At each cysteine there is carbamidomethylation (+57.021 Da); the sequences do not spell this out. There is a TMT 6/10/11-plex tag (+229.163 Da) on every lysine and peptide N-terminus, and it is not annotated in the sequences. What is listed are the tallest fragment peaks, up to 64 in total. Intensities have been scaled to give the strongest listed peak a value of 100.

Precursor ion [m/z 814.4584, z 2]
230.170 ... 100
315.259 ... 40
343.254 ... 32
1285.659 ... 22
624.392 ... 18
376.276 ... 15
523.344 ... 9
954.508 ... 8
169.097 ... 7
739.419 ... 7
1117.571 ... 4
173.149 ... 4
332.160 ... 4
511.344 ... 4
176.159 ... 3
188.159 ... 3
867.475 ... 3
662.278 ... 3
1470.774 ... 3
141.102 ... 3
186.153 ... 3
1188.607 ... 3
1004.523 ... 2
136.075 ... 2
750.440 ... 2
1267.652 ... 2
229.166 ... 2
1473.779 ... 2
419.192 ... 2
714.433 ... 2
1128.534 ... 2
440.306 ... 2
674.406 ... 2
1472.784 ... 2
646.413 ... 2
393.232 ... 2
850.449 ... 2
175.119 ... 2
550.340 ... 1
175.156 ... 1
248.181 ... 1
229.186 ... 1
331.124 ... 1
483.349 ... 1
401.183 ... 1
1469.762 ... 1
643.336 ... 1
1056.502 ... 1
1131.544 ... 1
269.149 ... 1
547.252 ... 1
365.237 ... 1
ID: IPAYSQDTFK
Confidence in the match: very high
Modifications: only the fixed ones
Elemental formula: C70[13C]8H120N14[15N]2O21
Precursor error: -0.0 ppm
Backbone bonds with an ion: 9 of 9
From protein: Dolichyl-diphosphooligosaccharide--protein glycosyltransferase subunit 1 (Rpn1, Q91YQ5)
Organism: Mus musculus
Peptide ends: one end was not made by the enzyme
Residues the ladder does not order: none
Fragment ions: 376.276 y1, 523.344 y2, 624.392 y3, 739.419 y4, 867.475 y5, 954.508 y6, 1117.571 y7, 1188.607 y8, 1285.659 y9, 643.336 y9 2+, 343.254 b1, 440.306 b2, 511.344 b3, 674.406 b4, 1004.523 b7, 850.449 y5-NH3, 1267.652 y9-H2O, 315.259 a1, 483.349 a3, 646.413 a4, 141.102 internal-PA-CO, 169.097 internal-PA, 331.124 internal-SQD, 332.160 internal-PAY, 419.192 internal-PAYS, 547.252 internal-PAYSQ, 662.278 internal-PAYSQD, 136.075 Y immonium, 230.170 cleaved tag

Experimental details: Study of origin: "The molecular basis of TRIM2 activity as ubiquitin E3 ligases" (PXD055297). Species in the dataset: Homo sapiens and Mus musculus. Recorded for this sample: method: TMT isobaric labelling, high pH reversed-phase fractionation, nanoLC-MS/MS DDA; fraction: fraction 3. Proteins were proteolysed with trypsin. Fragmentation = HCD.